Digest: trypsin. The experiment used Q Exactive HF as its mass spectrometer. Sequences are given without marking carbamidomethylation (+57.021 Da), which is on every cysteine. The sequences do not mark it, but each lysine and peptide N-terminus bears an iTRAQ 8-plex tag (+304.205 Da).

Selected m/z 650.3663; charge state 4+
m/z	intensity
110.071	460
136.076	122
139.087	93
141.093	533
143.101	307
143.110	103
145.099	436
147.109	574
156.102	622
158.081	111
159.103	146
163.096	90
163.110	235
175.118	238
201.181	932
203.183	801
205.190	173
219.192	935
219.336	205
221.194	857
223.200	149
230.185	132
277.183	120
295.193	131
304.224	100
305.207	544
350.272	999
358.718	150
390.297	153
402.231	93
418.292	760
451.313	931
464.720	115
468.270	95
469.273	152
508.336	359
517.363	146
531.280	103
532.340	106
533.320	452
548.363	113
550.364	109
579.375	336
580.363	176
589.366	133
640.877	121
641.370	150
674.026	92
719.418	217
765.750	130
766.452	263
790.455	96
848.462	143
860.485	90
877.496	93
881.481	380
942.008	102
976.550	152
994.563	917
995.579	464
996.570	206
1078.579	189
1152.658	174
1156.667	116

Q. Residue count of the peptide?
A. The peptide is 16 residues long.

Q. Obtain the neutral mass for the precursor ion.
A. Evaluating 4 × (m/z − 1.00728) gives 2597.436 Da.

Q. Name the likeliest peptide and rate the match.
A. {"LVSDASVEKEESHAGK": "99%"}

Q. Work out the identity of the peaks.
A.
  110.071 imm H
  358.718 y4^2
  390.297 a1
  402.231 y5^2
  418.292 b1
  451.313 y1
  508.336 y2
  517.363 b2
  531.280 y7^2
  579.375 y3
  674.026 b13^3
  719.418 b4
  790.455 b5
  877.496 b6
  942.008 b12^2
  976.550 b7

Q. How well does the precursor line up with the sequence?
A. The calculated m/z is 650.3680, so the error is -2.6 ppm.

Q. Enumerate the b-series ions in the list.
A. b1, b2, b4, b5, b6, b7, b12 and b13.

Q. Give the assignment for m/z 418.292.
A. The ion b1 accounts for m/z 418.292: the first residue (L), charge 1+.

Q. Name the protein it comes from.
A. Protein FAM50 homolog (C7M84_010006, A0A3R7M389), residues 257 to 272; number of other genes with the same peptide: 1.